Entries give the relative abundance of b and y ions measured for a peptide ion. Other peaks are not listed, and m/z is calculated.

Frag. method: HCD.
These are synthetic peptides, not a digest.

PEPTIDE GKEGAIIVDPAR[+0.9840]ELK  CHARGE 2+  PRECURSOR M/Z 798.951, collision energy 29
147.113 6 y1+
186.124 54 b2+
260.197 26 y2+
315.166 35 b3+
372.188 7 b4+
389.239 27 y3+
443.225 52 b5+
556.309 72 b6+
669.393 52 b7+
714.414 100 y6+
768.461 39 b8+
829.441 29 y7+
883.488 62 b9+
928.510 48 y8+
1041.594 54 y9+
1051.578 6 b11+
1154.678 21 y10+
1282.737 16 y12+

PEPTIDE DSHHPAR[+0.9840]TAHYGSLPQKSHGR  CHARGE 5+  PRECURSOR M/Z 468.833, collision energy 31
175.119 11 y1+
185.103 9 y3++
203.066 4 b2+
228.619 16 y4++
232.140 17 y2+
239.096 5 b4++
270.484 3 y7+++
292.667 7 y5++
323.141 4 b6++
337.189 7 y9+++
340.125 27 b3+
369.199 33 y3+
371.172 2 b10+++
405.222 63 y7++
410.551 2 y11+++
444.534 4 b12+++
456.231 100 y4+
461.764 5 y8++
473.545 2 b13+++
477.184 32 b4+
505.281 7 y9++
513.599 11 y14+++
533.791 29 y10++
556.255 12 b10++
584.326 43 y5+
615.323 24 y11++
621.991 7 y17+++
637.787 2 b11++
666.297 6 b12++
683.852 9 y12++
709.813 10 b13++
712.385 11 y6+
713.363 7 y19+++
719.371 2 y13++
769.895 8 y14++
809.438 29 y7+
974.444 2 b9+
1009.554 1 y9+
1066.575 2 y10+

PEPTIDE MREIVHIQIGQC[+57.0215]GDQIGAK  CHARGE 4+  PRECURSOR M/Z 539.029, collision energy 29
147.113 12 y1+
218.150 4 y2+
275.171 34 y3+
383.705 12 b6++
388.255 22 y4+
424.700 11 y8++
440.247 12 b7++
489.252 2 b12+++
504.276 100 b8++
516.314 18 y5+
530.276 7 b4+
560.818 57 b9++
589.329 77 b10++
629.344 12 b5+
631.341 31 y6+
653.358 79 b11++
688.362 76 y7+
733.374 6 b12++
761.885 8 b13++
766.403 12 b6+
819.398 13 b14++
848.393 34 y8+
879.487 15 b7+
883.427 10 b15++
1007.545 2 b8+

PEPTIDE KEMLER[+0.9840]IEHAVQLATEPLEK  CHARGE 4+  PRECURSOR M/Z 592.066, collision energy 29
147.113 5 y1+
258.145 3 b2+
358.695 5 y6++
486.292 61 y4+
489.254 4 b12+++
584.295 5 b9++
615.335 10 y5+
619.814 34 b10++
669.348 62 b11++
716.383 100 y6+
733.377 92 b12++
787.420 33 y7+
789.919 38 b13++
825.438 4 b14++
900.504 11 y8+